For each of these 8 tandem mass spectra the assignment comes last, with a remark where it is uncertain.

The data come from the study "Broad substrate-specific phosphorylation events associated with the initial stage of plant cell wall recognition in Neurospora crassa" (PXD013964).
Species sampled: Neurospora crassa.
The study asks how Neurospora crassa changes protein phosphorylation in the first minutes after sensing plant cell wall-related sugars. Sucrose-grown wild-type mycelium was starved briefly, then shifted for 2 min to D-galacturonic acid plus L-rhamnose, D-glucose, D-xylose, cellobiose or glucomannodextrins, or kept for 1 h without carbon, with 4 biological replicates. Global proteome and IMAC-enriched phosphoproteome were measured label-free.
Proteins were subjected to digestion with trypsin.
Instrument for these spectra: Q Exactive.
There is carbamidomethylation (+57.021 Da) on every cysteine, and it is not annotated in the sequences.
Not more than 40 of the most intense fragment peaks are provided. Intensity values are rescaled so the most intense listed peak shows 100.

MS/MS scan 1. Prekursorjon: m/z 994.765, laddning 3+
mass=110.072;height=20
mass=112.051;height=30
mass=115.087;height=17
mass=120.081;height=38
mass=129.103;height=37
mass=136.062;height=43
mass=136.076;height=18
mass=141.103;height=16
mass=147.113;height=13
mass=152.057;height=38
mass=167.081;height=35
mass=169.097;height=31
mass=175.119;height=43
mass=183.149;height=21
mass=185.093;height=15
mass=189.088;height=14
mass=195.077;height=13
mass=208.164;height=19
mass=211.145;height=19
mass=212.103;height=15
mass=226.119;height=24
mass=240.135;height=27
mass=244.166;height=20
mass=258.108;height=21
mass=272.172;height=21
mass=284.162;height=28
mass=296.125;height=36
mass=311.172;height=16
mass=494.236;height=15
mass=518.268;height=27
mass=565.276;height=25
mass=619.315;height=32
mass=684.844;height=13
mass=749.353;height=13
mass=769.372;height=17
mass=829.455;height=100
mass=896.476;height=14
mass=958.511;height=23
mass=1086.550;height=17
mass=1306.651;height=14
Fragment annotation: 175.119 is y_1, 518.268 is y_4, 619.315 is y_5, 829.455 is y_7, 958.511 is y_8, 1086.550 is y_9, 189.088 is b_2, 284.162 is b_3-H2O, 120.081 is Imm-F
Shortlist:
  STLPS(ph)PPSSPSSSSTTS(ph)FQEPLTTNQR as its M+1 isotope (prob. 0.10)
  STLPS(ph)PPSS(ph)PSSSSTTSFQEPLTTNQR as its M+1 isotope (prob. 0.10)
  STLPSPPSS(ph)PSSSSTTS(ph)FQEPLTTNQR as its M+1 isotope (prob. 0.05)
  STLPS(ph)PPSSPSSSSTT(ph)SFQEPLTTNQR as its M+1 isotope (prob. 0.05)
  anything else (prob. 0.70)

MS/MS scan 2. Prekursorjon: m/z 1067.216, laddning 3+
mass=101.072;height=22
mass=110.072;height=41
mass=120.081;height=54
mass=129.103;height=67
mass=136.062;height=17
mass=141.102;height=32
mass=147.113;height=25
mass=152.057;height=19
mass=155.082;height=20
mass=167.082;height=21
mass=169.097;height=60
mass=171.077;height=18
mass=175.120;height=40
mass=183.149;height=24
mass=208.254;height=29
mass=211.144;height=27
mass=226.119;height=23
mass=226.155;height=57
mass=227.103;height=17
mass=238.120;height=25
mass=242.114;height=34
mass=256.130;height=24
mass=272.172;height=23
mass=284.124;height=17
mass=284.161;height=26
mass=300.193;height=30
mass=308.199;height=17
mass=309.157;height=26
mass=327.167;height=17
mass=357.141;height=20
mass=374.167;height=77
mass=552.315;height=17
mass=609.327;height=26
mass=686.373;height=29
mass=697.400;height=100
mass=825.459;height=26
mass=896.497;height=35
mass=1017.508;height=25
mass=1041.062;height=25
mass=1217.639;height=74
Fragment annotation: 175.120 is y_1, 697.400 is y_7, 825.459 is y_8, 896.497 is y_9, 1217.639 is y_12, 609.327 is y_12^2, 1041.062 is y_20^2, 171.077 is b_2-H2O, 284.161 is b_3-H2O, 226.119 is int GPA, 238.120 is int PAS-H2O, 256.130 is int PAS, 308.199 is int PPI, 309.157 is int TQP-H2O, 327.167 is int TQP, 552.315 is int PASAPK, 101.072 is Imm-Q, 110.072 is Imm-H
Shortlist:
  STLPASAPKPS(ph)PPIVDLTQPSHAQPGPAISR as its M+2 isotope (prob. 0.40)
  S(ph)TLPASAPKPSPPIVDLTQPSHAQPGPAISR as its M+2 isotope (prob. 0.10)
  STLPAS(ph)APKPSPPIVDLTQPSHAQPGPAISR as its M+2 isotope (prob. 0.05)
  ST(ph)LPASAPKPSPPIVDLTQPSHAQPGPAISR as its M+2 isotope (prob. 0.05)
  anything else (prob. 0.40)

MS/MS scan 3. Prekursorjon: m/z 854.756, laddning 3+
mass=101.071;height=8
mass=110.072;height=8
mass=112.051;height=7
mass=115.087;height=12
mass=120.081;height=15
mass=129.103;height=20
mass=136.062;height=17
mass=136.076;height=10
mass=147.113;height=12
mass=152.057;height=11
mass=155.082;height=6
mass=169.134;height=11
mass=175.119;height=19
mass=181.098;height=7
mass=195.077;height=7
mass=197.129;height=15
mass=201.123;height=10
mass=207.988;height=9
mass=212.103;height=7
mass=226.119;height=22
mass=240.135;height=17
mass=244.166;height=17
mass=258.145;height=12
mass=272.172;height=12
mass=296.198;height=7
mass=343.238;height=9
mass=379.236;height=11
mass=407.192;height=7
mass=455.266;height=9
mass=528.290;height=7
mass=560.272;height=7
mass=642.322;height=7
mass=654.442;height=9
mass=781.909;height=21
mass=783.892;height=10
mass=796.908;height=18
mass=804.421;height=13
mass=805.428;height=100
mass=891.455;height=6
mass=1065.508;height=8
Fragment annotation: 147.113 is y_1, 804.421 is y_9, 891.455 is y_10, 1065.508 is y_12, 201.123 is b_2, 258.145 is b_3, 129.103 is y_1-H2O, 240.135 is b_3-H2O, 101.071 is Imm-Q, 805.428 is y_9+i
Shortlist:
  VTGLPVVTPPET(ph)PQSSSGGAGSTNLK as its M+1 isotope (prob. 0.30)
  VTGLPVVT(ph)PPETPQSSSGGAGSTNLK as its M+1 isotope (prob. 0.25)
  anything else (prob. 0.45)

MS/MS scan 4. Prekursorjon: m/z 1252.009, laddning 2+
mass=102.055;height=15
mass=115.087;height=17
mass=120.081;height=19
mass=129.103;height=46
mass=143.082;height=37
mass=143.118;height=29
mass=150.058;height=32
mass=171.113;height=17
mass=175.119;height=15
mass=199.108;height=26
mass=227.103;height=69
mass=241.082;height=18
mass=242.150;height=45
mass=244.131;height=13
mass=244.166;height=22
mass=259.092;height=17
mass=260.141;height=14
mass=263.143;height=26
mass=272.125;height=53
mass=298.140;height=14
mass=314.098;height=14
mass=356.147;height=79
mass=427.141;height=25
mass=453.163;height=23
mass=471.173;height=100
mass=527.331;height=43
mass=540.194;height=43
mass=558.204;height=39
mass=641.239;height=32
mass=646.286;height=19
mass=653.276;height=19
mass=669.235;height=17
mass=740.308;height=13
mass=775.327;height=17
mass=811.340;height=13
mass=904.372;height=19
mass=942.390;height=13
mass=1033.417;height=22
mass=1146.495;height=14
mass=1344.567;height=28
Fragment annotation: 150.058 is y_1, 263.143 is y_2, 143.082 is b_2, 272.125 is b_3, 646.286 is b_6, 775.327 is b_7, 904.372 is b_8, 1033.417 is b_9, 1146.495 is b_10, 1344.567 is b_12-H3PO4, 115.087 is a_2, 244.131 is a_3, 242.150 is int IAG, 356.147 is int EPE, 471.173 is int PEED, 558.204 is int PEEDS, 102.055 is Imm-E
Shortlist:
  AAEMKDEEEIS(ph)EPEEDSIAGIM (prob. 0.70)
  AAEMKDEEEISEPEEDS(ph)IAGIM (prob. 0.15)
Species: Neurospora crassa

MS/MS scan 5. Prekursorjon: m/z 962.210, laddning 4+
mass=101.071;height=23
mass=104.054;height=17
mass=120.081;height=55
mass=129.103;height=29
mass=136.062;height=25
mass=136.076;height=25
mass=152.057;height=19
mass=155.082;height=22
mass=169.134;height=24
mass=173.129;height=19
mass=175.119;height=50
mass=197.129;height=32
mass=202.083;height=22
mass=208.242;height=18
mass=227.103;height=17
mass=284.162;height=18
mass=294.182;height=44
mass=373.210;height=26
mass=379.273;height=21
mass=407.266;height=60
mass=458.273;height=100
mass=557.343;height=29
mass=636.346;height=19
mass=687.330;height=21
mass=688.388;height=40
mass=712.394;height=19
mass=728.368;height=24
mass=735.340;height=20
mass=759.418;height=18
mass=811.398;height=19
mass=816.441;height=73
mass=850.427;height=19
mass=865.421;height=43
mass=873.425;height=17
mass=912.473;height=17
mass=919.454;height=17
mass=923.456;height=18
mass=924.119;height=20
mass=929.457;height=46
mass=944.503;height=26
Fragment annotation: 175.119 is y_1, 458.273 is y_4, 557.343 is y_5, 688.388 is y_6, 759.418 is y_7, 816.441 is y_8, 944.503 is y_9, 202.083 is b_2, 687.330 is b_7, 284.162 is int PVS, 294.182 is int PPV, 407.266 is int LPPV, 101.071 is Imm-Q, 104.054 is Imm-M, 136.076 is Imm-Y
Shortlist:
  SNSDLGLPPVIPGAGNGTRAT(ph)PPPSYDGMQGAMVPVSR as its M+2 isotope (prob. 0.25)
  SNSDLGLPPVIPGAGNGTRATPPPSY(ph)DGMQGAMVPVSR as its M+2 isotope (prob. 0.10)
  SNSDLGLPPVIPGAGNGTRATPPPS(ph)YDGMQGAMVPVSR as its M+2 isotope (prob. 0.10)
  SNSDLGLPPVIPGAGNGT(ph)RATPPPSYDGMQGAMVPVSR as its M+2 isotope (prob. 0.05)
  anything else (prob. 0.50)

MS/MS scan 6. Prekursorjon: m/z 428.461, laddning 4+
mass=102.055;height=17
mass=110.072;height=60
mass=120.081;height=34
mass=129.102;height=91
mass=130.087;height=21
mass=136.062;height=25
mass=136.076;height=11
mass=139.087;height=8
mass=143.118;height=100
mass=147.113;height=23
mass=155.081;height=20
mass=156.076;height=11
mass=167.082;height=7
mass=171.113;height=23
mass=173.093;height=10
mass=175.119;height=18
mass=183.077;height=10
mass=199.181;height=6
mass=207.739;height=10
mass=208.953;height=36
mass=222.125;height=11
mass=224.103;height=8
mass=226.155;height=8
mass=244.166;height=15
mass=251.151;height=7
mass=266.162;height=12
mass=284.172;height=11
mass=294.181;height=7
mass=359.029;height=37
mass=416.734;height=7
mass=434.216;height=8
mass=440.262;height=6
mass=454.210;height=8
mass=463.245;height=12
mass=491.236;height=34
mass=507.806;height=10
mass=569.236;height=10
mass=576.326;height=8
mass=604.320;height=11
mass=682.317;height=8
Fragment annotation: 147.113 is y_1, 284.172 is y_2, 171.113 is b_2, 129.102 is y_1-H2O, 130.087 is y_1-NH3, 266.162 is y_2-H2O, 604.320 is y_5-NH3, 143.118 is a_2, 102.055 is Imm-E, 110.072 is Imm-H
Shortlist:
  GLEATS(ph)PPKESHIHK (prob. 0.40)
  GLEAT(ph)SPPKESHIHK (prob. 0.10)
  GLEATSPPKES(ph)HIHK (prob. 0.10)
  anything else (prob. 0.40)

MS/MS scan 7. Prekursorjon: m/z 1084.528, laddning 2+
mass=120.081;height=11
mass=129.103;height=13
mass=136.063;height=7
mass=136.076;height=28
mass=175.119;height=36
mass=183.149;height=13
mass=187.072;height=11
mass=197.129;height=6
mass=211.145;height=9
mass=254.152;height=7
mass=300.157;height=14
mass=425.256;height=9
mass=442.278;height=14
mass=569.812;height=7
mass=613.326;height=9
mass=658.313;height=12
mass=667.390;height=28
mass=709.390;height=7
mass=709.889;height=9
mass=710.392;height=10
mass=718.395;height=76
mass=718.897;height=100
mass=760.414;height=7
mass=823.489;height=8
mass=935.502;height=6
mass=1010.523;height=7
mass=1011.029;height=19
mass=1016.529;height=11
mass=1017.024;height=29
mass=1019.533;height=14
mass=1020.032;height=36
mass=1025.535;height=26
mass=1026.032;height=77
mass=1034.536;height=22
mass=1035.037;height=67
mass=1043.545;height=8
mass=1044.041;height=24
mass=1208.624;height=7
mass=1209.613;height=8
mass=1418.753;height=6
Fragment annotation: 175.119 is y_1, 442.278 is y_4, 667.390 is y_6, 823.489 is y_7, 569.812 is y_9^2, 613.326 is y_10^2, 718.395 is y_12^2, 187.072 is b_2, 300.157 is b_3, 425.256 is y_4-NH3, 935.502 is y_8-NH3, 1208.624 is y_10-NH3, 1418.753 is y_12-NH3, 709.390 is y_12-H2O^2, 709.889 is y_12-NH3^2, 1034.536 is precursor-H3PO4^2, 136.076 is Imm-Y, 710.392 is y_12-NH3^2+i, 718.897 is y_12^2+i, 1035.037 is precursor-H3PO4^2+i
Shortlist:
  EGLYST(ph)PLSWERPQPGLR as its M+2 isotope (prob. 0.80)
  EGLYS(ph)TPLSWERPQPGLR as its M+2 isotope (prob. 0.10)
  EGLY(ph)STPLSWERPQPGLR as its M+2 isotope (prob. 0.05)
Species: Neurospora crassa

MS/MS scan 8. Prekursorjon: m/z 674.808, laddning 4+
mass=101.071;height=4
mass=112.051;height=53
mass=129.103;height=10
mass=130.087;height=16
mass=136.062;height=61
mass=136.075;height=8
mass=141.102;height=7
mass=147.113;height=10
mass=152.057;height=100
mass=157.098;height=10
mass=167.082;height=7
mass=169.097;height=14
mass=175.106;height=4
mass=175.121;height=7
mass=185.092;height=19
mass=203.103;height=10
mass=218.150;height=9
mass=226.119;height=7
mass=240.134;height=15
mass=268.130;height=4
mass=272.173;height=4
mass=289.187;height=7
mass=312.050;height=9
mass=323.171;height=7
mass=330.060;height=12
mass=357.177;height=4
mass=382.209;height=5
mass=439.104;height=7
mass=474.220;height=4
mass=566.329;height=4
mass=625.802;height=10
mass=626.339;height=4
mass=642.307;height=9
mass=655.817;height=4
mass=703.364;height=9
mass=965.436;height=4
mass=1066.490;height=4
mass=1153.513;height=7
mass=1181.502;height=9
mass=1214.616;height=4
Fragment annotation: 147.113 is y_1, 218.150 is y_2, 289.187 is y_3, 703.364 is y_7, 203.103 is b_2, 474.220 is b_5, 642.307 is b_7, 129.103 is y_1-H2O, 130.087 is y_1-NH3, 185.092 is b_2-H2O, 175.106 is a_2, 101.071 is Imm-Q
Shortlist:
  TTEAAPAAAASTEQPAASS(ph)AQGEEVAAK as its M+1 isotope (prob. 0.30)
  TTEAAPAAAASTEQPAAS(ph)SAQGEEVAAK as its M+1 isotope (prob. 0.25)
  TTEAAPAAAAS(ph)TEQPAASSAQGEEVAAK as its M+1 isotope (prob. 0.20)
  TTEAAPAAAAST(ph)EQPAASSAQGEEVAAK as its M+1 isotope (prob. 0.10)
Species: Neurospora crassa